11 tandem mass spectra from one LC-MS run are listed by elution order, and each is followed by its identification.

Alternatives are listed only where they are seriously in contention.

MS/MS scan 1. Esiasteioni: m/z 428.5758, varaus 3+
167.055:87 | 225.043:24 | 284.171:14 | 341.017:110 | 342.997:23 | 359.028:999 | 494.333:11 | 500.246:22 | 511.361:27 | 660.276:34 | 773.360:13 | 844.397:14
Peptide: KLVVALC(+57.02)SEHK
Probability correct: 90%
Identified fragments:
y2 284.171
b5-NH3 494.333
y4 500.246
b5 511.361
y5 660.276
y6 773.360
y7 844.397

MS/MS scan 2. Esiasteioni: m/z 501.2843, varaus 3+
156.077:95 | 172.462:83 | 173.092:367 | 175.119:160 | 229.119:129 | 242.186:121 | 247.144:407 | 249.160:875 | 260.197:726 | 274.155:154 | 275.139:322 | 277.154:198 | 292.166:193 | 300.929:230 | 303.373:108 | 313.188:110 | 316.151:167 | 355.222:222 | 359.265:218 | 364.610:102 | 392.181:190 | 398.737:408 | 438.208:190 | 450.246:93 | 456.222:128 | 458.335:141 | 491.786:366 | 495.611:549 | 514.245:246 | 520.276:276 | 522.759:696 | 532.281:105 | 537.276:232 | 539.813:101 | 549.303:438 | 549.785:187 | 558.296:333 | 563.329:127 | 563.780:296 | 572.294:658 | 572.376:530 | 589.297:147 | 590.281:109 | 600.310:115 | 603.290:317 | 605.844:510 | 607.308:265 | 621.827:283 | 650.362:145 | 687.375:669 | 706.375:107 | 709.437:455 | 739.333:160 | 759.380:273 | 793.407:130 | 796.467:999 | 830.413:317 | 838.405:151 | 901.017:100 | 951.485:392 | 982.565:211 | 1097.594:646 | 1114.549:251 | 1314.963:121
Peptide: KYIDSVSHNVVIK
Probability correct: 99%
Identified fragments:
internal-ID 229.119
y2-H2O 242.186
internal-YI-CO 249.160
y2 260.197
b2-H2O 274.155
b2-NH3 275.139
internal-YI 277.154
b2 292.166
internal-NVV 313.188
internal-IDS 316.151
y6^2+ 355.222
y3 359.265
internal-YID 392.181
y7^2+ 398.737
internal-VSHN 438.208
internal-HNVV 450.246
y4 458.335
y9^2+ 491.786
p-NH3^3+ 495.611
b9-NH3^2+ 514.245
b4 520.276
b9^2+ 522.759
y10^2+ 549.303
b10-NH3^2+ 563.780
b10^2+ 572.294
y5 572.376
b5-H2O 589.297
b5-NH3 590.281
y11^2+ 605.844
b5 607.308
b11^2+ 621.827
y12^2+ 687.375
b6 706.375
y6 709.437
b7 793.407
y7 796.467
y9 982.565
y10 1097.594

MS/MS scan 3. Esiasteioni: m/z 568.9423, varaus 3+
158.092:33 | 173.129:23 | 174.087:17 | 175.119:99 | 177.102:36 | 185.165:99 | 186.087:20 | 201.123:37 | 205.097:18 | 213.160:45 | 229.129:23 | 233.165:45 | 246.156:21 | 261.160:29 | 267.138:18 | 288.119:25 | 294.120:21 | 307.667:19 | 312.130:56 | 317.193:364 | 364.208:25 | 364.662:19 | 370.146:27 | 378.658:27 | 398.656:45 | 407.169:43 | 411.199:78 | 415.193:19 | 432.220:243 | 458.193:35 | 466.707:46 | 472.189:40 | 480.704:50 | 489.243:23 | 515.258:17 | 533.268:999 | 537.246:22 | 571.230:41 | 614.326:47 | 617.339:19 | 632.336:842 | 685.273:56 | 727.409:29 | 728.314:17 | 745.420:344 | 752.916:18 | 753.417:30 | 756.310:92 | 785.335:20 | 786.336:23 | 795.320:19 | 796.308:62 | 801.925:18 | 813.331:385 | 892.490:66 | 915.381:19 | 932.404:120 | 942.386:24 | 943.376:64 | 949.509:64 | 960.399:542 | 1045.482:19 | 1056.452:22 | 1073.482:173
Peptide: SSHVC(+57.02)NAGFLVTDAAR
Probability correct: 99%
Identified fragments:
y1-NH3 158.092
internal-VT-CO 173.129
y1 175.119
internal-GF-CO 177.102
internal-LV-CO 185.165
internal-NA 186.087
internal-VT 201.123
internal-GF 205.097
internal-LV 213.160
y2-NH3 229.129
internal-FL-CO 233.165
y2 246.156
internal-FL 261.160
y5^2+ 267.138
internal-TDA 288.119
b3-H2O 294.120
y6-H2O^2+ 307.667
b3 312.130
y3 317.193
y7-H2O^2+ 364.208
b7-NH3^2+ 370.146
b7^2+ 378.658
b8-NH3^2+ 398.656
b8^2+ 407.169
b4 411.199
y4-NH3 415.193
y4 432.220
b9-NH3^2+ 472.189
b9^2+ 480.704
y5-H2O 515.258
y5 533.268
b10^2+ 537.246
b5 571.230
y6-H2O 614.326
y6 632.336
b6 685.273
y7-H2O 727.409
a7 728.314
y7 745.420
b7 756.310
a8 785.335
b8-H2O 795.320
b8-NH3 796.308
b8 813.331
y8 892.490
a9 932.404
b9-H2O 942.386
b9-NH3 943.376
y9 949.509
b9 960.399
a10 1045.482
b10-NH3 1056.452
b10 1073.482

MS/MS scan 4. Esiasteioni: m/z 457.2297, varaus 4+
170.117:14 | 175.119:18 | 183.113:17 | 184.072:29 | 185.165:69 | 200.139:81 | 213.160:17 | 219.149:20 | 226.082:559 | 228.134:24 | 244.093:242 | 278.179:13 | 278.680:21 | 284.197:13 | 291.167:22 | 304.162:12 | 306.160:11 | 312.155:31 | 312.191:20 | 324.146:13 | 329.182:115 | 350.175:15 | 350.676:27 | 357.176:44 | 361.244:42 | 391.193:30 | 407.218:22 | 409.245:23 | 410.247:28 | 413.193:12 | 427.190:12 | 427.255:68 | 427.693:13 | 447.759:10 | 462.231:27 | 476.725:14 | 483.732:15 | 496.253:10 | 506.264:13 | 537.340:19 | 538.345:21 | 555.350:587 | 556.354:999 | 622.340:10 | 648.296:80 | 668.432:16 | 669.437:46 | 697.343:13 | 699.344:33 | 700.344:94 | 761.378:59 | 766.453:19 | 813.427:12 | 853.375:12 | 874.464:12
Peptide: VFWHSSAHILGEASER
Probability correct: 90%
Identified fragments:
y1 175.119
a2 219.149
y2 304.162
y3 391.193
y4 462.231
b8^2+ 476.725
y9^2+ 506.264
y6 648.296
y13^2+ 697.343
y7 761.378
y8 874.464

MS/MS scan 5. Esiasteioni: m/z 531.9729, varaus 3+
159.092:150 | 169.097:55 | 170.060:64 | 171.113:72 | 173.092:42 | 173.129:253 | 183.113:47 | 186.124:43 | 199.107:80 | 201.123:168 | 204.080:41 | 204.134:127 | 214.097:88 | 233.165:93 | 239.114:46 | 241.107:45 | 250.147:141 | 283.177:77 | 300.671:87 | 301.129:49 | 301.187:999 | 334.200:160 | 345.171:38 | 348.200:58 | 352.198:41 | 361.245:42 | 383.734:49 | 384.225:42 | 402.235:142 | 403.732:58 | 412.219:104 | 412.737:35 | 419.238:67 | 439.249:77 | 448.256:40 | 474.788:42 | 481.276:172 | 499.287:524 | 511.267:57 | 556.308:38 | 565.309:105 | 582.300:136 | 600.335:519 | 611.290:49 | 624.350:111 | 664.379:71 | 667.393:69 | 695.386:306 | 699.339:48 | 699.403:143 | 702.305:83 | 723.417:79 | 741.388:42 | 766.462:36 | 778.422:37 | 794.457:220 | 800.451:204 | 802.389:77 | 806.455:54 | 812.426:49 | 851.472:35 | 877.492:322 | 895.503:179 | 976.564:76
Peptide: APIHYLVTVTPTPGK
Probability correct: 99%
Identified fragments:
b2 169.097
internal-TP-CO 171.113
internal-VT-CO 173.129
internal-VT-H2O 183.113
y2-H2O 186.124
internal-TP 199.107
internal-VT 201.123
y2 204.134
y5^2+ 250.147
y3-H2O 283.177
y6^2+ 300.671
internal-HY 301.129
y3 301.187
b6^2+ 348.200
y4-H2O 384.225
y4 402.235
b4 419.238
b8-H2O^2+ 439.249
b8^2+ 448.256
y5-H2O 481.276
y5 499.287
internal-PIHY 511.267
b5 582.300
y6 600.335
internal-PIHYL 624.350
a6 667.393
b6 695.386
y7 699.403
internal-PIHYLV 723.417
a7 766.462
b7 794.457
y8 800.451
b8-H2O 877.492
b8 895.503
b9-H2O 976.564

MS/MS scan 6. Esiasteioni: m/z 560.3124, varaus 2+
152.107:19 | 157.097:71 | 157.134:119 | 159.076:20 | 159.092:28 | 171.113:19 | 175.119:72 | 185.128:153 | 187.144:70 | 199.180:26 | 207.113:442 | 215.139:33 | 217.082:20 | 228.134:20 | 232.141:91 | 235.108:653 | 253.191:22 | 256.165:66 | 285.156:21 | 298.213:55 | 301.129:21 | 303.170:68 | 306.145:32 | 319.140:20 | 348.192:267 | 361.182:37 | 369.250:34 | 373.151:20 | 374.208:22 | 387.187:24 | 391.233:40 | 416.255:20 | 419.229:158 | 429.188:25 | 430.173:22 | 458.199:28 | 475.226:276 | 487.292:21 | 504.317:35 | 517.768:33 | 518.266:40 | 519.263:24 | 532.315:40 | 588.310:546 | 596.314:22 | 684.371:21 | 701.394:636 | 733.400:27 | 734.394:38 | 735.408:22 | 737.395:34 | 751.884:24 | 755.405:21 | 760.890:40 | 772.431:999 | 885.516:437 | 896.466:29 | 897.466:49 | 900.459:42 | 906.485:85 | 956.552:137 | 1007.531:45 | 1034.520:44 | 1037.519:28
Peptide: YAIALLNEGR
Probability correct: 99%
Identified fragments:
internal-AI-CO 157.134
y1 175.119
internal-AI 185.128
a2 207.113
internal-LN 228.134
y2 232.141
b2 235.108
internal-AIA 256.165
internal-IAL 298.213
b3 348.192
y3 361.182
internal-AIAL 369.250
a4 391.233
b4 419.229
y4-NH3 458.199
y4 475.226
a5 504.317
b5 532.315
y5 588.310
y6-NH3 684.371
y6 701.394
y7-NH3 755.405
y7 772.431
y8 885.516
y9 956.552

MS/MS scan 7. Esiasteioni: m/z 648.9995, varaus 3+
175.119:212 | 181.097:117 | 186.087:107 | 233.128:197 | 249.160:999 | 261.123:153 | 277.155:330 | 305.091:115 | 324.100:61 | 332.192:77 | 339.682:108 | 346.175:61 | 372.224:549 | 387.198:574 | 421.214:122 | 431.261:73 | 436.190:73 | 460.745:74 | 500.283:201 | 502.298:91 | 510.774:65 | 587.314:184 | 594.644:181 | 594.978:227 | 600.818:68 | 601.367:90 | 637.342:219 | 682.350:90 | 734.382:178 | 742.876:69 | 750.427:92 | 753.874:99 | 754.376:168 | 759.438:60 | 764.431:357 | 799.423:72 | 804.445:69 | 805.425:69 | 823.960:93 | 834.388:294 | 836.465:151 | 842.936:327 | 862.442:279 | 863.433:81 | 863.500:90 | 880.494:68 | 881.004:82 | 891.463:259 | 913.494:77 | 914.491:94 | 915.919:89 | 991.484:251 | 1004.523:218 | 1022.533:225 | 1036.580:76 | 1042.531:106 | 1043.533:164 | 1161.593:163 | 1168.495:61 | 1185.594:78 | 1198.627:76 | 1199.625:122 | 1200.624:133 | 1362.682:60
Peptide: YPSLSVHGIEGAFSQPGAK
Probability correct: 99%
Identified fragments:
a2 233.128
b2 261.123
y4 372.224
b8^2+ 421.214
y5 500.283
y6 587.314
y18^3+ 594.644
y18^3+ iso1 594.978
y7 734.382
y15^2+ 742.876
y16^2+ 799.423
y8 805.425
y17^2+ 842.936
y9 862.442
y18^2+ 891.463
y10 991.484
y12 1161.593
Probable second peptide in the scan: IYC(+57.02)GSYGVEYIHIPDR [z=3] - y1 175.119, b2 277.155, y3 387.198, y5 637.342, y6 750.427, y7 913.494, y8 1042.531, y10 1198.627

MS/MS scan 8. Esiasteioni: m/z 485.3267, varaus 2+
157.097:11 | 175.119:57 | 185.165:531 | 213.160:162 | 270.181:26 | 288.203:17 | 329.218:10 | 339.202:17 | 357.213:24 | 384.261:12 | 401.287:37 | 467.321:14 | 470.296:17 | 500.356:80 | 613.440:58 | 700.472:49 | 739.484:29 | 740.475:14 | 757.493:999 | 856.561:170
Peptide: IVGSLVLLR
Probability correct: 99%
Identified fragments:
internal-VG 157.097
y1 175.119
a2 185.165
b2 213.160
b3 270.181
y2 288.203
a4 329.218
b4-H2O 339.202
b4 357.213
y3-NH3 384.261
y3 401.287
b5 470.296
y4 500.356
y5 613.440
y6 700.472
y7-H2O 739.484
y7 757.493
y8 856.561

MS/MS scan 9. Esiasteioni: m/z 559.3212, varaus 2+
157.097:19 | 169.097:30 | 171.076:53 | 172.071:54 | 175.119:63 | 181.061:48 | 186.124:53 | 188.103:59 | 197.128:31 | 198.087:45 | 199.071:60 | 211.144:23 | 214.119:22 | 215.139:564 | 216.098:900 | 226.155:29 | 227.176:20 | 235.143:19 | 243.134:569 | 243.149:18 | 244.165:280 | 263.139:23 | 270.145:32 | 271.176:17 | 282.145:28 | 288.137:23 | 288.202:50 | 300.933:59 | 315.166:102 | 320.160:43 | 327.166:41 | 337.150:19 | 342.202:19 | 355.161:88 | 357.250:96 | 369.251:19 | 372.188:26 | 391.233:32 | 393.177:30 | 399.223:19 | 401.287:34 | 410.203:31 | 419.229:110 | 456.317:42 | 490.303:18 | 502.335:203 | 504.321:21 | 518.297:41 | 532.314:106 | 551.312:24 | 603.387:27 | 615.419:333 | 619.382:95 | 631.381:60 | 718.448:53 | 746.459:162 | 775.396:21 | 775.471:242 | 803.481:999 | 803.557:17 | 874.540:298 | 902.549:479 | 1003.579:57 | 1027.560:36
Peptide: TNVGMLTILR
Probability correct: 98%
Identified fragments:
internal-VG 157.097
y1 175.119
internal-NV-CO 186.124
a2 188.103
internal-LT-H2O 197.128
b2-H2O 198.087
b2-NH3 199.071
internal-NV 214.119
internal-LT 215.139
b2 216.098
internal-IL 227.176
y2-NH3 271.176
internal-VGM 288.137
y2 288.202
b3 315.166
b4-NH3 355.161
b4 372.188
y3 401.287
y4 502.335
y5 615.419
y6 746.459
y7 803.481
y8 902.549
Probable second peptide in the scan: LEVGVYVLPK [z=2] - b2 243.134, y2 244.165, b3 342.202, y3 357.250, b4 399.223, y4 456.317, y5 619.382, y6 718.448, y7 775.471, y8 874.540, y9 1003.579

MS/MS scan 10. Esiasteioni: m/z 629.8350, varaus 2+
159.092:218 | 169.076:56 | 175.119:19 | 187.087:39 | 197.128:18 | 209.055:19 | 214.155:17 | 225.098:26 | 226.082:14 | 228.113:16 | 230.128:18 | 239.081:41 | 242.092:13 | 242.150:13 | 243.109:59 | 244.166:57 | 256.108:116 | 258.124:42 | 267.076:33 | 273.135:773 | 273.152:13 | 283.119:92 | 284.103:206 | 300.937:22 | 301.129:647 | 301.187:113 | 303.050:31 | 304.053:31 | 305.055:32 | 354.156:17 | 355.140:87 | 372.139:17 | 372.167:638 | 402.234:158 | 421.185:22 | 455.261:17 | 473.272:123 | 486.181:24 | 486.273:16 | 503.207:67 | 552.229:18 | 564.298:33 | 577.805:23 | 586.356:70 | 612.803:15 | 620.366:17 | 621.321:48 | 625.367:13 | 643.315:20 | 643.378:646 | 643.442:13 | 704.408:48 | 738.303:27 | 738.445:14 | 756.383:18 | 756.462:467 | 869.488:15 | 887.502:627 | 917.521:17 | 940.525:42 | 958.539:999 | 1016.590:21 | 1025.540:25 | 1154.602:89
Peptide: NWAMIGLATGPK
Probability correct: 99%
Identified fragments:
immonium W 159.092
internal-WA-CO 230.128
internal-GLA 242.150
y2 244.166
internal-WA 258.124
a2 273.135
b2-H2O 283.119
b2-NH3 284.103
b2 301.129
y3 301.187
b3-H2O 354.156
b3-NH3 355.140
b3 372.167
y4 402.234
y5-H2O 455.261
y5 473.272
b4-NH3 486.181
b4 503.207
y11-NH3^2+ 564.298
y6 586.356
p-NH3^2+ 621.321
y7-H2O 625.367
y7 643.378
y8-H2O 738.445
y8 756.462
y9-H2O 869.488
y9 887.502
y10-H2O 940.525
y10 958.539

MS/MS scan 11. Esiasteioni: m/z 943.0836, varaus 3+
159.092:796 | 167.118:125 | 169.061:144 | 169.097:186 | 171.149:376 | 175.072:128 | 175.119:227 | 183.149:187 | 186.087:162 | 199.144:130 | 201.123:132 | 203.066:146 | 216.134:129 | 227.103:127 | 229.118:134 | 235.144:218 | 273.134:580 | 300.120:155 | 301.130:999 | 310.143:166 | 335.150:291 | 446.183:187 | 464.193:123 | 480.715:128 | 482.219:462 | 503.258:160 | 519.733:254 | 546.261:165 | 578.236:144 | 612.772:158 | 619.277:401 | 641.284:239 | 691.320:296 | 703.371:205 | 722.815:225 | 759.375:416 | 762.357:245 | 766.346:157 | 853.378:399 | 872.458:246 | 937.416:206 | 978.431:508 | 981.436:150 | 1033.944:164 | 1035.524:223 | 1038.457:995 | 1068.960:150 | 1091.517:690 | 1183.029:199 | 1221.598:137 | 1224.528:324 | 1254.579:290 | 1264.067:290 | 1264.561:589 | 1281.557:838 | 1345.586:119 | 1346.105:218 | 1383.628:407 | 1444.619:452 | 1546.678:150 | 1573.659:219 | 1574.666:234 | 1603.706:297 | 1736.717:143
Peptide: HYYNLATDLYEYGWGQSFHFC(+57.02)R
Probability correct: 99%
Identified fragments:
immonium W 159.092
y1 175.119
internal-GQ 186.087
internal-DL-CO 201.123
internal-DL 229.118
a2 273.134
b2 301.130
y4^2+ 310.143
y2 335.150
b3-H2O 446.183
b3 464.193
b8-H2O^2+ 480.715
y3 482.219
y8^2+ 519.733
b9^2+ 546.261
b4 578.236
y9^2+ 612.772
y4 619.277
y10^2+ 641.284
b5 691.320
y11^2+ 722.815
b6 762.357
y5 766.346
y6 853.378
p-NH3^3+ 937.416
b8 978.431
y7 981.436
y8 1038.457
y17^2+ 1068.960
b9 1091.517
y9 1224.528
b10 1254.579
y20^2+ 1264.067
y20^2+ iso1 1264.561
y10 1281.557
y21^2+ 1345.586
b11 1383.628
y11 1444.619
b12 1546.678
y12 1573.659
y12 iso1 1574.666
b13 1603.706
y13 1736.717

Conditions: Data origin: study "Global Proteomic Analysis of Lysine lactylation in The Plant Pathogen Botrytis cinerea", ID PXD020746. Recorded for this sample: organism: Botrytis cinerea; strain: B05.10; material: mycelium; genotype: wild type; medium: YEPD; extract: anti-lactyllysine enriched tryptic peptides. Peptides were produced with trypsin as the protease. Recorded with HCD fragmentation (instrument: Q Exactive HF).